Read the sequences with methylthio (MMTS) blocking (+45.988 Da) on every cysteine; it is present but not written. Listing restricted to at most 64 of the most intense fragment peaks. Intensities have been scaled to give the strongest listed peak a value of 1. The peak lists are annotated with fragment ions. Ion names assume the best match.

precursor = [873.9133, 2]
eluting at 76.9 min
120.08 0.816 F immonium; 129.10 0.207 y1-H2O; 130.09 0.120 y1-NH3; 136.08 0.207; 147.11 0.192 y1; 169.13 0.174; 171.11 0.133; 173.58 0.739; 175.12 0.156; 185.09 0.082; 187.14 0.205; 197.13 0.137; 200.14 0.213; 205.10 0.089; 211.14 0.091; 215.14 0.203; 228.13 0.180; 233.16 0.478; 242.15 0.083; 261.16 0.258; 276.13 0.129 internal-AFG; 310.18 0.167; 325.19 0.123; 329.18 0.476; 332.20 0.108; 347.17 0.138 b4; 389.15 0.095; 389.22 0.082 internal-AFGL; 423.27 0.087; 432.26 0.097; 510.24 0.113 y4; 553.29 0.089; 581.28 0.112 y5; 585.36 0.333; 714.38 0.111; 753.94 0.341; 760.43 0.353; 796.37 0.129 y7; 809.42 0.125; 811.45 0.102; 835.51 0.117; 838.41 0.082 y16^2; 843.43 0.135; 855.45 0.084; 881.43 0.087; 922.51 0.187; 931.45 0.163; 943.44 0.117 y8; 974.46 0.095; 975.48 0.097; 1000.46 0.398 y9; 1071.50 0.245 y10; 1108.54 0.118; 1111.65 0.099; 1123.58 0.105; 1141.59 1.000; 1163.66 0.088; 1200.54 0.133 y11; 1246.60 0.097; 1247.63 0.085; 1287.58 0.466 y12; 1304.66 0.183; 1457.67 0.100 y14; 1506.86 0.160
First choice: AAFGLSEAGFNTACLTK (prob. 99%)
Chemical formula: C76H119N19O24S2; Theoretical neutral mass: 1745.8117 Da; Explained intensity: 29%; Bond coverage: 12 of 16; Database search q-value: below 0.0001; Protein match: Succinate dehydrogenase [ubiquinone] flavoprotein subunit, mitochondrial (Sdha, Q8K2B3); Species: Mus musculus; Measured neutral mass: 1745.812 Da
Further peaks fit a co-eluting peptide: GLAPVQAYLHIPDIIK/2 at m/z 874.51, with b2 171.11, b3 242.15, y5 585.36, y7 835.51, y9 1111.65, b11 1163.66

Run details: Sample species: Mus musculus. Sample details: material: lacrimal gland; strain: NOR/LtJ (NOD-derived); health: Sjögren's disease model (dry eye); time: 38 weeks of age; extract: urea lysate, S-Trap tryptic digest. Protein digestion was performed with trypsin. For these measurements the instrument was Orbitrap Fusion ETD and fragmentation was done by HCD.